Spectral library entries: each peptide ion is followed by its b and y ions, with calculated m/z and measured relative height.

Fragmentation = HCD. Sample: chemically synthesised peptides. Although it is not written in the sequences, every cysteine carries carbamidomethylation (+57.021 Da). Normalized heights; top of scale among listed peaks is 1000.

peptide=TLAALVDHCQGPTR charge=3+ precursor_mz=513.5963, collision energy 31
(175.119,49) [y1]
(215.139,306) [b2]
(276.167,4) [y2]
(286.176,74) [b3]
(357.213,19) [b4]
(373.219,29) [y3]
(428.198,184) [y7²⁺]
(430.241,101) [y4]
(485.712,152) [y8²⁺]
(535.246,235) [y9²⁺]
(558.299,86) [y5]
(583.785,6) [b11²⁺]
(591.788,285) [y10²⁺]
(627.306,315) [y11²⁺]
(632.311,4) [b12²⁺]
(662.825,1000) [y12²⁺]
(718.330,196) [y6]
(855.389,173) [y7]
(970.416,280) [y8]
(1069.484,104) [y9]
(1182.568,14) [y10]

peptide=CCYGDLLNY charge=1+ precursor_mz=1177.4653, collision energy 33
(182.081,46) [y1]
(321.069,1000) [b2]
(409.208,46) [y3]
(484.132,508) [b3]
(541.153,285) [b4]
(656.180,996) [b5]
(769.264,334) [b6]
(882.348,83) [b7]

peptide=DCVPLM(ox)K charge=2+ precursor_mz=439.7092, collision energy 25
(147.113,25) [y1]
(252.646,10) [y4²⁺]
(276.065,582) [b2]
(294.148,102) [y2]
(375.133,69) [b3]
(382.196,35) [y6²⁺]
(407.232,34) [y3]
(472.186,4) [b4]
(504.285,1000) [y4]
(603.353,435) [y5]
(732.305,2) [b6]
(763.384,2) [y6]

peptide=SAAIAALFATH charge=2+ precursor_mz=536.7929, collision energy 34
(156.077,411) [y1]
(159.076,633) [b2]
(230.114,1000) [b3]
(257.124,403) [y2]
(294.661,10) [y5²⁺]
(328.162,249) [y3]
(343.198,111) [b4]
(365.698,3) [y7²⁺]
(414.235,49) [b5]
(422.240,8) [y8²⁺]
(475.230,233) [y4]
(485.272,33) [b6]
(588.314,140) [y5]
(598.356,2) [b7]
(659.351,201) [y6]
(730.388,392) [y7]
(843.472,68) [y8]
(914.509,43) [y9]

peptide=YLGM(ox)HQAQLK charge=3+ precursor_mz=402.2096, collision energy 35
(147.113,815) [y1]
(260.197,404) [y2]
(277.155,76) [b2]
(362.709,1000) [y6²⁺]
(388.255,113) [y3]
(436.226,132) [y7²⁺]
(459.293,366) [y4]
(464.737,464) [y8²⁺]
(521.279,183) [y9²⁺]
(587.351,405) [y5]
(724.410,478) [y6]

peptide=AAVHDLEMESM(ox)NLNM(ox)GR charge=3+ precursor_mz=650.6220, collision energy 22
(143.081,21) [b2]
(175.119,38) [y1]
(232.140,174) [y2]
(242.150,18) [b3]
(247.113,25) [y4²⁺]
(303.655,34) [y5²⁺]
(360.677,89) [y6²⁺]
(368.685,22) [b7²⁺]
(379.176,141) [y3]
(434.194,263) [y7²⁺]
(434.205,263) [b8²⁺]
(477.710,516) [y8²⁺]
(493.219,1000) [y4]
(498.726,210) [b9²⁺]
(542.232,200) [y9²⁺]
(542.242,200) [b10²⁺]
(606.303,314) [y5]
(607.320,120) [b6]
(607.752,131) [y10²⁺]
(615.760,135) [b11²⁺]
(672.273,22) [y11²⁺]
(672.782,320) [b12²⁺]
(720.346,599) [y6]
(729.324,415) [b13²⁺]
(736.362,434) [b7]
(786.345,36) [b14²⁺]
(854.858,24) [y14²⁺]
(859.863,82) [b15²⁺]
(867.381,375) [y7]
(867.403,375) [b8]
(954.413,181) [y8]
(996.445,434) [b9]
(1083.456,151) [y9]
(1083.478,151) [b10]
(1214.496,12) [y10]
(1230.513,46) [b11]
(1344.556,42) [b12]

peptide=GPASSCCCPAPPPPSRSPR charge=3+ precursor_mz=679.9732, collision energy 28
(155.081,264) [b2]
(175.119,81) [y1]
(226.119,206) [b3]
(313.151,125) [b4]
(398.725,82) [y7²⁺]
(447.251,139) [y8²⁺]
(495.778,345) [y9²⁺]
(579.823,286) [y11²⁺]
(659.838,152) [y12²⁺]
(739.853,326) [y13²⁺]
(819.869,419) [y14²⁺]
(863.385,768) [y15²⁺]
(906.901,1000) [y16²⁺]
(942.419,803) [y17²⁺]

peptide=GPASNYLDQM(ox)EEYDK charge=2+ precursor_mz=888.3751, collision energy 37
(147.113,375) [y1]
(155.081,1000) [b2]
(226.119,472) [b3]
(262.140,410) [y2]
(313.151,185) [b4]
(425.203,352) [y3]
(554.246,283) [y4]
(590.257,73) [b6]
(683.288,233) [y5]
(830.324,68) [y6]
(958.382,74) [y7]
(1073.409,91) [y8]

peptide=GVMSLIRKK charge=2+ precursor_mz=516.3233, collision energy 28
(147.113,146) [y1]
(157.097,211) [b2]
(275.208,46) [y2]
(288.138,84) [b3]
(329.242,21) [y5²⁺]
(372.758,167) [y6²⁺]
(375.170,75) [b4]
(431.309,134) [y3]
(438.278,1000) [y7²⁺]
(443.271,7) [b8²⁺]
(487.813,83) [y8²⁺]
(544.393,340) [y4]
(601.338,19) [b6]
(657.477,238) [y5]
(744.509,726) [y6]
(757.439,55) [b7]
(875.549,554) [y7]
(885.534,157) [b8]

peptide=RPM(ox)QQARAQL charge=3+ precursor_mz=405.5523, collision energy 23
(132.102,159) [y1]
(201.102,98) [b3²⁺]
(254.161,866) [b2]
(265.131,57) [b4²⁺]
(329.160,65) [b5²⁺]
(364.679,35) [b6²⁺]
(401.197,180) [b3]
(442.730,81) [b7²⁺]
(478.248,98) [b8²⁺]
(487.299,83) [y4]
(529.255,145) [b4]
(542.277,1000) [b9²⁺]
(558.336,337) [y5]
(657.314,49) [b5]
(686.394,117) [y6]
(814.453,24) [y7]

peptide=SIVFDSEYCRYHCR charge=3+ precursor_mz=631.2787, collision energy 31
(175.119,68) [y1]
(201.123,283) [b2]
(300.192,48) [b3]
(472.209,15) [y3]
(557.737,66) [y7²⁺]
(665.774,392) [y9²⁺]
(723.288,359) [y10²⁺]
(796.822,842) [y11²⁺]
(846.356,1000) [y12²⁺]